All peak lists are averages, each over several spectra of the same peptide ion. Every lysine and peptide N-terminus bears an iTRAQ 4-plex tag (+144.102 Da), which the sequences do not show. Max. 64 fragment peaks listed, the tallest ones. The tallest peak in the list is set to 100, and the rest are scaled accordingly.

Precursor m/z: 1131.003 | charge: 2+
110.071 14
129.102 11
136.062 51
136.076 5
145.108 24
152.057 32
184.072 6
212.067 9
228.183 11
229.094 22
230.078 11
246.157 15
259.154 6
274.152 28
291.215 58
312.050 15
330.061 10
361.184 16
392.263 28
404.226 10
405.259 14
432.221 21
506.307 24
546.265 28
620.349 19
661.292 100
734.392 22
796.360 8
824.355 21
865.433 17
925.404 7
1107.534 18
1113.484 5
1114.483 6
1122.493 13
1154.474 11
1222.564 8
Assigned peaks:
  136.076 imm. Y
  145.108 tag ion
  229.094 internal NN
  230.078 internal ND
  246.157 a1
  274.152 b1
  291.215 y1
  361.184 b2
  392.263 y2
  404.226 a3
  432.221 b3
  506.307 y3
  546.265 b4
  620.349 y4
  661.292 b5
  734.392 y5
  796.360 a6
  824.355 b6
  865.433 y6
  925.404 b7
  1107.534 y8
  1122.493 parent-NH3^2
  1154.474 b9
  1222.564 y9
Candidate: ESANDYTNDNQMNNNTK (99%)
Mods: only the fixed ones
Elemental formula: C84[13C]6H141N27[15N]2O37S
Theoretical neutral mass: 2259.9906 Da
Matched intensity: 74%
Backbone bonds with an ion: 15 of 16
Residues the ladder does not order: N10-Q11

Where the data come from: Sample origin: Plasmodium falciparum. Fragmentation was done with HCD.